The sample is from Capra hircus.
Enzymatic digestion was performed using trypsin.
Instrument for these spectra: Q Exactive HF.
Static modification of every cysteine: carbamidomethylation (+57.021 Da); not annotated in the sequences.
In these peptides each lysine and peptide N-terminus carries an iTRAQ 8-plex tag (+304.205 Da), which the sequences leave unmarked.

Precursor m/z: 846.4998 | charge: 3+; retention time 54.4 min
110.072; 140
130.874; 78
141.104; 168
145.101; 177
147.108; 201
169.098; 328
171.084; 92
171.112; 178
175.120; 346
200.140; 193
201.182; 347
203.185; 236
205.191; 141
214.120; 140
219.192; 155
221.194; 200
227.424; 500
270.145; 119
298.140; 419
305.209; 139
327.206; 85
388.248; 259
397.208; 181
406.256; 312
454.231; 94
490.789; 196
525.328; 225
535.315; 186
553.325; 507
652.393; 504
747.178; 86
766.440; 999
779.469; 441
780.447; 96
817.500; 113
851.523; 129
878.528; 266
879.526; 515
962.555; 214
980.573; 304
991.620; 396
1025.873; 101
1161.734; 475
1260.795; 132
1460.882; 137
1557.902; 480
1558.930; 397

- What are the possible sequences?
  TFVNITPAEVGILVGKDR (confidence 99%)

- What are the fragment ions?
  PA-CO internal (141.104) | PA internal (169.098) | GI internal (171.112) | y1 (175.120) | VN internal (214.120) | TPA internal (270.145) | PAE internal (298.140) | PAEV internal (397.208) | b1 (406.256) | PAEVG internal (454.231) | a2 (525.328) | b2-H2O (535.315) | b2 (553.325) | b3 (652.393) | b4 (766.440) | y4 (779.469) | y5 (878.528) | b5 (879.526) | b6-H2O (962.555) | b6 (980.573) | y6 (991.620) | y8 (1161.734) | y9 (1260.795) | y11 (1460.882) | y12 (1557.902)

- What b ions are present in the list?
  b1, b2, b3, b4, b5 and b6.

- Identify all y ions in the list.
  y1, y4, y5, y6, y8, y9, y11 and y12.

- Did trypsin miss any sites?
  1, C-terminal to K16.